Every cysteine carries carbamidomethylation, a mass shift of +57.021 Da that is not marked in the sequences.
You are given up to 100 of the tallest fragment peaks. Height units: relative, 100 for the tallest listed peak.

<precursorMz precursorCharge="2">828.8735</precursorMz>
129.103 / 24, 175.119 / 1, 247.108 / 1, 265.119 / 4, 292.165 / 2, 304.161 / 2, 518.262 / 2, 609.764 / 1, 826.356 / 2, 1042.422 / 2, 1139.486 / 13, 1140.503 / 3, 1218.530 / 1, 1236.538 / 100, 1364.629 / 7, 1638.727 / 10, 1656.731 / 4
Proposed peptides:
  EYKPPSEYTEEER (confidence 99%)
Elemental formula: C72H105N17O28
Calculated mass: 1655.7315 Da
Explained intensity: 79%
Backbone bonds with an ion: 7 of 12
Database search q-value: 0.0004
From protein: Major facilitator superfamily (MFS) profile domain-containing protein (SMACR_12747, A0A8S8ZWR1)
Residues: 473-485
Taxon: Sordaria macrospora
Annotation: {"175.12": "y_1", "304.16": "y_2", "826.36": "y_6", "1042.42": "y_8", "1139.49": "y_9", "1236.54": "y_10", "1364.63": "y_11", "518.26": "b_4", "1218.53": "y_10-H2O", "609.76": "y_10-H2O(2+)", "265.12": "a_2", "1656.73": "precursor", "292.17": "YK internal"}

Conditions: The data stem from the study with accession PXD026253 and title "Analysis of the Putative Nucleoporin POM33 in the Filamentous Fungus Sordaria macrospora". Sample: Sordaria macrospora. Recorded for this sample: material: mycelium; medium: biomalt maize medium (BMM), liquid; time: 3 days growth; extract: anti-TagRFP-T pulldown, in-gel tryptic digest. enzyme=trypsin. The instrument was Q Exactive HF. Fragments with a clear isotope pattern were recalculated as singly charged ions.